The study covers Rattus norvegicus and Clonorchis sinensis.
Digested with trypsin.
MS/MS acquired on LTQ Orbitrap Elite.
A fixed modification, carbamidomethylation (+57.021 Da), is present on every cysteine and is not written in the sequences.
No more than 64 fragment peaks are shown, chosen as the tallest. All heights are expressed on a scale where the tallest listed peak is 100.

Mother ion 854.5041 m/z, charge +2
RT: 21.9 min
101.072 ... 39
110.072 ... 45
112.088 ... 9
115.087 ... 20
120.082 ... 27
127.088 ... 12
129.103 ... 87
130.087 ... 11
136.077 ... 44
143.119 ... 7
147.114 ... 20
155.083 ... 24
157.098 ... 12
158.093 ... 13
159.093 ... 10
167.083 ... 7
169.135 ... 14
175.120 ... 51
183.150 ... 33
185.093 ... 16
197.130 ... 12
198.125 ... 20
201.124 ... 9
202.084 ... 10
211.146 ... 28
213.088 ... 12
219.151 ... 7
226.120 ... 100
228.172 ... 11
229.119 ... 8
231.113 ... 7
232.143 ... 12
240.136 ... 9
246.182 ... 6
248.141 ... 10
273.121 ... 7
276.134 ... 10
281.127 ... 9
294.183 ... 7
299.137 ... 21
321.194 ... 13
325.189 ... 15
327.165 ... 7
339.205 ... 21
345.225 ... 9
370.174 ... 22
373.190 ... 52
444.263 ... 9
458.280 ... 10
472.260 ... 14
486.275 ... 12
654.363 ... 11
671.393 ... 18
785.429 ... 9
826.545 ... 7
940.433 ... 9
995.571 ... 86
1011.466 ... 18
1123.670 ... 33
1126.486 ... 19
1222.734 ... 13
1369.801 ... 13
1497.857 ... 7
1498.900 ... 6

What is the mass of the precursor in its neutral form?
The value is 1706.994 Da, the product of (m/z − 1.00728) and 2.

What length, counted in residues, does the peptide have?
Length: 15 residues.

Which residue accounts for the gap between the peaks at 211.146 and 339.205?
Spacing 128.059 -> glutamine (Q), residue mass 128.059.

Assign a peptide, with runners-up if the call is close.
1. LPQFVKPLNPQTGLR: 0.99

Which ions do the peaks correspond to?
{"y9": 995.571, "int PQF": 373.190, "y1": 175.120, "Q immonium": 101.072, "a2": 183.150, "y10": 1123.670, "b2": 211.146, "F immonium": 120.082, "b3": 339.205, "y6": 671.393, "int PLN": 325.189, "int PQFV": 472.260, "y12": 1369.801, "b3-H2O": 321.194, "y1-NH3": 158.093, "y11": 1222.734, "b4": 486.275, "y6-NH3": 654.363, "a4": 458.280, "y3": 345.225, "R-NH3 immonium": 112.088, "y7": 785.429, "y13": 1497.857}

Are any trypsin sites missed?
No, none.

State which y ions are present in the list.
y1, y3, y6, y7, y9, y10, y11, y12 and y13.

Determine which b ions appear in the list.
b2, b3 and b4.